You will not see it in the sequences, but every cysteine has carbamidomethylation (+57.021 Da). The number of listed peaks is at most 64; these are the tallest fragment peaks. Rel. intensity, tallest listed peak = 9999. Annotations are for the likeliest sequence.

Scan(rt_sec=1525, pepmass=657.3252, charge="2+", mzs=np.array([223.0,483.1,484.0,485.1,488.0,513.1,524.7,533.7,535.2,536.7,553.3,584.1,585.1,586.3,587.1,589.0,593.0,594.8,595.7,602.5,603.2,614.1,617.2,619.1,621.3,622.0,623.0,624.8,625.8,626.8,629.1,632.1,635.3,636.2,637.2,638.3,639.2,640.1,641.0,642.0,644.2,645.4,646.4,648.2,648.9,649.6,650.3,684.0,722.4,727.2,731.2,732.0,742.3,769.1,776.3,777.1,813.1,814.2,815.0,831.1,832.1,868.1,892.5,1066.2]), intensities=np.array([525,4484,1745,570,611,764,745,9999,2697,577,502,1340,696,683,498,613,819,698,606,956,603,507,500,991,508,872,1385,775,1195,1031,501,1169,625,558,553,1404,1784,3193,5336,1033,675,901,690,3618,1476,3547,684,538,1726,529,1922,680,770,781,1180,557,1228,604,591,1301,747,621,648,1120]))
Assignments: 483.1 = y5, 584.1 = y6, 742.3 = y8, 831.1 = b9, 641.0 = b7-H2O, 813.1 = y9 or b9-H2O, 648.2 = prec-H2O++, 642.0 = b7-H2O 13C, 832.1 = b9 13C
Best candidate: GTDINASATPPGGR, high, 90%
Mods: none
Precursor error: -1.0 ppm
Explained intensity: 24%
Bond coverage: 3 of 13
Measured neutral mass: 1312.636 Da
Order taken from the database: G1-A6, S7-A8, P10-R14

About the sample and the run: The digest was prepared with trypsin. How were the ions fragmented? By CID. The fragment scans are low resolution (about ±0.5 m/z).